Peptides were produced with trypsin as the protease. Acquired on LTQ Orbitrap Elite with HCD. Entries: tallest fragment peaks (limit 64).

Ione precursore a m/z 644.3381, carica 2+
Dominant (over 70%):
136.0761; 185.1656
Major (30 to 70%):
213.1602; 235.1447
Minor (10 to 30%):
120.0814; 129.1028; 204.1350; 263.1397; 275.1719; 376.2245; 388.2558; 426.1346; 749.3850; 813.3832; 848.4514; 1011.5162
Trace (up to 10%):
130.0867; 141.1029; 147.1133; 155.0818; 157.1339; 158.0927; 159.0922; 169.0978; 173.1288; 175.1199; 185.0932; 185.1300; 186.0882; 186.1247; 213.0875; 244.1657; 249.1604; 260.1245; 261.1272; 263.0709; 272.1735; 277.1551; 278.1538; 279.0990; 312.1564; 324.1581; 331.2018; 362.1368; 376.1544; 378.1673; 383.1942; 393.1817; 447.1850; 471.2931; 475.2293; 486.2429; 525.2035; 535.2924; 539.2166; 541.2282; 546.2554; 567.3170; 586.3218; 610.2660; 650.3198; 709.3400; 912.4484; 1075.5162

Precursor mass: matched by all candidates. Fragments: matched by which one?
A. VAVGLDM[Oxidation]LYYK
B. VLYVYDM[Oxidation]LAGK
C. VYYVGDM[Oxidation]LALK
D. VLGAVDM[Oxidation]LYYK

Which one? B, VLYVYDM[Oxidation]LAGK.

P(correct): 0.99
Peak assignments: 129.1028 (y1-18) | 130.0867 (y1-17) | 136.0761 (imm. Y) | 147.1133 (y1) | 157.1339 (internal-LA-28) | 185.1300 (internal-LA) | 185.1656 (a2) | 186.1247 (y2-18) | 204.1350 (y2) | 213.1602 (b2) | 235.1447 (internal-YV-28) | 249.1604 (internal-LY-28) | 261.1272 (internal-M[Oxidation]L) | 263.0709 (internal-DM[Oxidation]) | 263.1397 (internal-YV) | 275.1719 (y3) | 277.1551 (internal-LY) | 279.0990 (internal-YD) | 376.1544 (internal-DM[Oxidation]L) | 376.2245 (b3) | 378.1673 (internal-VYD) | 388.2558 (y4) | 426.1346 (internal-YDM[Oxidation]) | 471.2931 (y5-64) | 525.2035 (internal-VYDM[Oxidation]) | 535.2924 (y5) | 539.2166 (internal-YDM[Oxidation]L) | 541.2282 (internal-YVYD) | 586.3218 (y6-64) | 650.3198 (y6) | 749.3850 (y7-64) | 813.3832 (y7) | 848.4514 (y8-64) | 912.4484 (y8) | 1011.5162 (y9-64) | 1075.5162 (y9)